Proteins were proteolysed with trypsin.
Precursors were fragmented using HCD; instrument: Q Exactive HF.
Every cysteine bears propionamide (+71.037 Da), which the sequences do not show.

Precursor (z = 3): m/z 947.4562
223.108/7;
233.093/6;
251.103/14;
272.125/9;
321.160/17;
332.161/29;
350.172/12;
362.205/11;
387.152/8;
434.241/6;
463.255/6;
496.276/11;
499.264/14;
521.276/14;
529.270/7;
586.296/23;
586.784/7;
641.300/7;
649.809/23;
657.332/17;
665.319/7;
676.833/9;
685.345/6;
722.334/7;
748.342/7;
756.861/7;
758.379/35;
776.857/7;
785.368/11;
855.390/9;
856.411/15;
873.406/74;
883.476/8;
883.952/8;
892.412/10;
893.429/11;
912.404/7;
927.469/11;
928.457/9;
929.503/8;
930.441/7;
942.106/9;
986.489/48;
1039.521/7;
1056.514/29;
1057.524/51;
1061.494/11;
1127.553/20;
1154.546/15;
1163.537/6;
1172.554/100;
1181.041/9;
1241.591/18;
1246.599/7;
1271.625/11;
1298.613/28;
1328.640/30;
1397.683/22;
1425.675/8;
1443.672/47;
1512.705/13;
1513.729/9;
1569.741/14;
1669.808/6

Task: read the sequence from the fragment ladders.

A precursor at m/z 947.4562 with charge 3+ means a neutral mass of 2839.347 Da.

The y ladder begins at 19.018 (water plus a proton) and is read from the C-terminus:
y ion 362.205: +343.187 = a gap of unknown composition
y ion 499.264: +137.059 = H
y ion 586.296: +87.032 = S
y ion 657.332: +71.036 = A
y ion 758.379: +101.047 = T
y ion 873.406: +115.027 = D
y ion 986.489: +113.083 = L/I
y ion 1057.524: +71.035 = A
y ion 1172.554: +115.030 = D
y ion 1271.625: +99.071 = V
y ion 1328.640: +57.015 = G
y ion 1443.672: +115.032 = D
The gap from the last y ion to the whole peptide (MH+) is 1396.68, which corresponds to a gap of unknown composition

The b series goes from the N-terminus, and its starting value is a proton (1.007):
b2 251.103: +250.096 = a gap that fits S + Y (order open)
b3 350.172: +99.069 = V
b4 463.255: +113.083 = L/I
b ion 927.469: +464.214 = a gap of unknown composition
b ion 1056.514: +129.045 = E
b ion 1127.553: +71.039 = A
b ion 1241.591: +114.038 = N
b ion 1298.613: +57.022 = G
b ion 1397.683: +99.070 = V
b ion 1512.705: +115.022 = D
b ion 1569.741: +57.036 = G

Result: <250.096>VL<464.214>EANGVDGVDALDTASH<343.187>, incomplete where a mass is shown. Each L may be isoleucine.

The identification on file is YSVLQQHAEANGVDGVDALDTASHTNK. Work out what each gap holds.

250.096 Da is YS, whose residues add up to 250.095.
464.214 Da is QQHA, whose residues add up to 464.213.
343.187 Da is TNK, whose residues add up to 343.186.
Total: 2839.337 Da calculated, 2839.347 Da from the precursor.

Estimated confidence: 99%
Fragment annotation:
- 223.108: a2
- 233.093: b2-H2O
- 251.103: b2
- 272.125: int. AEA
- 332.161: b3-H2O
- 350.172: b3
- 362.205: y3
- 387.152: int. DGVD
- 463.255: b4
- 499.264: y4
- 529.270: y10++
- 586.296: y5
- 586.784: y11++
- 641.300: b12-NH3++
- 649.809: b12++
- 657.332: y6
- 722.334: y14++
- 748.342: b14-NH3++
- 756.861: b14++
- 758.379: y7
- 776.857: b15-NH3++
- 785.368: b15++
- 855.390: y8-H2O
- 873.406: y8
- 892.412: b17++
- 927.469: b8
- 986.489: y9
- 1039.521: y10-H2O
- 1056.514: b9
- 1057.524: y10
- 1061.494: y21++
- 1127.553: b10
- 1154.546: y11-H2O
- 1172.554: y11
- 1181.041: y23-NH3++
- 1241.591: b11
- 1271.625: y12
- 1298.613: b12
- 1328.640: y13
- 1397.683: b13
- 1425.675: y14-H2O
- 1443.672: y14
- 1512.705: b14
- 1569.741: b15